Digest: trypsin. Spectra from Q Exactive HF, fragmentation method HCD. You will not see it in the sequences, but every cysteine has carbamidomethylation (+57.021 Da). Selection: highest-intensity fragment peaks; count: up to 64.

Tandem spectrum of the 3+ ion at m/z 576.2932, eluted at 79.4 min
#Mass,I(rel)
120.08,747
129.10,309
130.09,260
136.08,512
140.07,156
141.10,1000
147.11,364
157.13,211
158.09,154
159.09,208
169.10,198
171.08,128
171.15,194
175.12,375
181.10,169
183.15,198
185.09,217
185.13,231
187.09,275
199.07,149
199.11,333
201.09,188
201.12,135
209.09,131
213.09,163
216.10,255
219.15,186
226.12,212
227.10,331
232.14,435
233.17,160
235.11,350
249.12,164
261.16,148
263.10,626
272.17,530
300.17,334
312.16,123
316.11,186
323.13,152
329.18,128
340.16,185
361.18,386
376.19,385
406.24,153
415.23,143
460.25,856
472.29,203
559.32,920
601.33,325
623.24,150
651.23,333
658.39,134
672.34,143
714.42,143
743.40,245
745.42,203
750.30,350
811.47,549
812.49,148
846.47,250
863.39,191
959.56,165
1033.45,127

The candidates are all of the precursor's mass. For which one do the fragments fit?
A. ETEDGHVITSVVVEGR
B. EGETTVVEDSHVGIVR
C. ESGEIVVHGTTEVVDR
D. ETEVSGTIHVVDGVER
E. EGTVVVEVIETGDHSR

The peptide is ETEDGHVITSVVVEGR (A).

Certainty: 99%
Fragment matches:
mz,ion
559.32,y5+
460.25,y4+
232.14,y2+
361.18,y3+
175.12,y1+
750.30,b7-H2O+
651.23,b6-H2O+
846.47,y8+
745.42,y7+
863.39,b8-H2O+
181.10,y3++
959.56,y9+
213.09,b2-H2O+
158.09,y1-NH3+
415.23,y8-NH3++
658.39,y6+